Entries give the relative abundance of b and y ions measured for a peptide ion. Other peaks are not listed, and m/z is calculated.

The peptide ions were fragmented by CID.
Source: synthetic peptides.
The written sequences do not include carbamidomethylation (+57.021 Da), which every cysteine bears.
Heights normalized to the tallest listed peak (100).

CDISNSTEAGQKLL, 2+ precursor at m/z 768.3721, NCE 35
245.186,3 [y2]
276.065,10 [b2]
373.281,14 [y3]
389.149,21 [b3]
430.248,1 [y8^2]
476.181,6 [b4]
501.340,3 [y4]
530.785,1 [y10^2]
558.361,21 [y5]
574.301,2 [y11^2]
590.224,7 [b5]
629.398,31 [y6]
630.843,12 [y12^2]
646.283,13 [b12^2]
677.256,7 [b6]
688.357,2 [y13^2]
702.825,100 [b13^2]
758.441,11 [y7]
778.304,2 [b7]
859.488,10 [y8]
907.346,12 [b8]
946.520,16 [y9]
978.383,13 [b9]
1035.405,3 [b10]
1060.563,16 [y10]
1147.595,40 [y11]
1163.463,25 [b11]
1260.679,9 [y12]
1291.558,10 [b12]
1375.706,1 [y13]
1404.642,1 [b13]

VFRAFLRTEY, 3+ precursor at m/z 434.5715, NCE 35
182.081,15 [y1]
202.126,1 [b3^2]
237.645,1 [b4^2]
284.640,1 [y4^2]
311.124,2 [y2]
311.179,2 [b5^2]
367.721,1 [b6^2]
403.245,2 [b3]
412.171,1 [y3]
414.716,1 [y6^2]
560.817,46 [b9^2]
568.273,10 [y4]
601.819,100 [y9^2]
621.351,4 [b5]
681.357,8 [y5]
734.435,1 [b6]
828.425,1 [y6]
890.536,1 [b7]
899.462,1 [y7]

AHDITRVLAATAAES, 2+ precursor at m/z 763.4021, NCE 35
235.092,2 [y2]
306.130,2 [y3]
324.130,2 [b3]
377.167,4 [y4]
397.219,1 [b7^2]
437.214,3 [b4]
453.761,3 [b8^2]
478.214,12 [y5]
489.280,3 [b9^2]
524.799,7 [b10^2]
538.262,3 [b5]
545.299,12 [y11^2]
549.251,7 [y6]
575.322,17 [b11^2]
601.841,44 [y12^2]
610.841,23 [b12^2]
620.289,10 [y7]
646.359,38 [b13^2]
659.354,9 [y13^2]
694.363,4 [b6]
710.881,100 [b14^2]
733.373,14 [y8]
793.432,4 [b7]
832.441,1 [y9]
906.516,27 [b8]
977.553,22 [b9]
988.542,3 [y10]
1048.590,31 [b10]
1089.590,3 [y11]
1149.637,51 [b11]
1202.674,2 [y12]
1220.675,4 [b12]
1291.712,4 [b13]
1317.701,4 [y13]

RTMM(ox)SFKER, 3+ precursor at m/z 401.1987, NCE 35
152.584,1 [y2^2]
175.119,96 [y1]
195.102,7 [b3^2]
216.632,18 [y3^2]
258.156,10 [b2]
268.620,16 [b4^2]
290.166,36 [y4^2]
304.162,45 [y2]
312.136,5 [b5^2]
333.682,20 [y5^2]
389.197,100 [b3]
407.200,2 [y6^2]
432.257,100 [y3]
449.717,4 [b7^2]
472.720,22 [y7^2]
514.239,77 [b8^2]
523.244,26 [y8^2]
536.232,37 [b4]
579.325,25 [y4]
623.264,35 [b5]
666.357,28 [y5]
770.332,20 [b6]
813.392,1 [y6]
898.427,5 [b7]
944.433,1 [y7]
1027.470,1 [b8]
1045.480,1 [y8]

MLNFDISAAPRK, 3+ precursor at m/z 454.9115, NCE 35
147.113,1 [y1]
152.111,1 [y2^2]
200.637,1 [y3^2]
236.156,1 [y4^2]
245.132,7 [b2]
271.674,1 [y5^2]
303.214,1 [y2]
315.190,1 [y6^2]
359.175,1 [b3]
371.732,3 [y7^2]
400.267,2 [y3]
429.246,2 [y8^2]
471.304,1 [y4]
502.780,7 [y9^2]
506.243,1 [b4]
542.341,1 [y5]
559.801,100 [y10^2]
608.811,1 [b11^2]
616.343,43 [y11^2]
621.270,3 [b5]
629.373,2 [y6]
734.354,1 [b6]
742.457,1 [y7]
821.386,1 [b7]
857.484,1 [y8]
892.423,1 [b8]
963.460,1 [b9]
1004.552,1 [y9]

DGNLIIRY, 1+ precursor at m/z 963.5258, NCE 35
287.099,1 [b3]
338.182,1 [y2]
400.183,1 [b4]
451.266,1 [y3]
513.267,1 [b5]
564.350,1 [y4]
626.351,1 [b6]
677.434,1 [y5]
782.452,10 [b7]
791.477,1 [y6]
848.499,100 [y7]

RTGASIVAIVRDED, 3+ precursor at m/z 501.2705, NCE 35
158.092,1 [b3^2]
258.156,1 [b2]
263.087,1 [y2]
293.669,2 [b6^2]
317.146,1 [y5^2]
343.203,27 [b7^2]
373.688,10 [y6^2]
378.114,5 [y3]
378.722,39 [b8^2]
386.215,1 [b4]
409.206,15 [y7^2]
435.264,67 [b9^2]
458.740,10 [y8^2]
473.247,14 [b5]
484.798,25 [b10^2]
515.282,1 [y9^2]
534.215,19 [y4]
558.798,1 [y10^2]
562.849,32 [b11^2]
586.331,16 [b6]
620.362,8 [b12^2]
622.828,1 [y12^2]
633.284,42 [y5]
673.352,1 [y13^2]
684.883,100 [b13^2]
685.399,100 [b7]
746.368,20 [y6]
756.436,19 [b8]
817.405,12 [y7]
869.520,4 [b9]
916.473,1 [y8]

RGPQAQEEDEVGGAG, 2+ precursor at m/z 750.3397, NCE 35
214.130,1 [b2]
261.119,4 [y4]
311.183,1 [b3]
360.188,2 [y5]
384.193,1 [b7^2]
439.241,2 [b4]
448.715,1 [b8^2]
489.230,1 [y6]
506.228,1 [b9^2]
510.278,2 [b5]
570.749,8 [b10^2]
604.257,2 [y7]
620.284,17 [b11^2]
638.337,5 [b6]
648.794,18 [b12^2]
677.305,53 [b13^2]
712.824,100 [b14^2]
733.300,2 [y8]
767.379,4 [b7]
862.342,2 [y9]
896.422,4 [b8]
990.401,1 [y10]
1011.449,3 [b9]
1061.438,1 [y11]
1140.492,9 [b10]
1189.497,1 [y12]
1239.560,25 [b11]
1286.550,1 [y13]
1296.582,3 [b12]
1343.571,1 [y14]
1353.603,1 [b13]

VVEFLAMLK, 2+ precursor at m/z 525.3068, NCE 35
199.144,23 [b2]
260.197,2 [y2]
288.183,1 [y5^2]
328.187,6 [b3]
361.717,1 [y6^2]
391.237,8 [y3]
426.238,2 [y7^2]
462.274,10 [y4]
475.255,4 [b4]
475.773,3 [y8^2]
575.359,6 [y5]
588.339,6 [b5]
659.376,6 [b6]
722.427,20 [y6]
790.417,3 [b7]
851.470,100 [y7]
903.501,5 [b8]
950.538,3 [y8]

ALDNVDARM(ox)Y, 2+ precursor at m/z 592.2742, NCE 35
182.081,1 [y1]
185.128,4 [b2]
300.155,6 [b3]
329.117,11 [y2]
336.145,1 [y5^2]
385.679,1 [y6^2]
414.198,6 [b4]
428.220,2 [b8^2]
442.700,1 [y7^2]
485.218,27 [y3]
500.214,10 [y8^2]
501.737,25 [b9^2]
513.267,34 [b5]
556.255,22 [y4]
628.294,7 [b6]
671.282,100 [y5]
699.331,5 [b7]
770.350,15 [y6]
855.432,11 [b8]
884.393,13 [y7]
999.420,24 [y8]
1002.467,3 [b9]
1112.504,1 [y9]

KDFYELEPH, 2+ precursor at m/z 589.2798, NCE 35
244.129,5 [b2]
253.130,54 [y2]
342.155,1 [b5^2]
382.172,4 [y3]
391.198,4 [b3]
394.185,1 [y6^2]
463.219,1 [b7^2]
467.719,1 [y7^2]
495.256,9 [y4]
511.745,1 [b8^2]
525.232,1 [y8^2]
554.261,5 [b4]
624.299,11 [y5]
683.304,10 [b5]
787.362,14 [y6]
796.388,13 [b6]
925.430,100 [b7]
934.430,18 [y7]
1022.483,13 [b8]
1049.457,37 [y8]

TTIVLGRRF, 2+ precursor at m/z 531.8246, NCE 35
166.086,4 [y1]
203.103,12 [b2]
268.159,2 [y4^2]
316.187,23 [b3]
322.187,14 [y2]
324.701,4 [y5^2]
371.235,11 [b7^2]
374.235,7 [y6^2]
415.255,19 [b4]
430.777,18 [y7^2]
449.285,100 [b8^2]
478.288,2 [y3]
481.301,8 [y8^2]
585.361,1 [b6]
648.394,7 [y5]
741.462,17 [b7]
747.462,6 [y6]
860.547,2 [y7]
897.563,4 [b8]
961.594,1 [y8]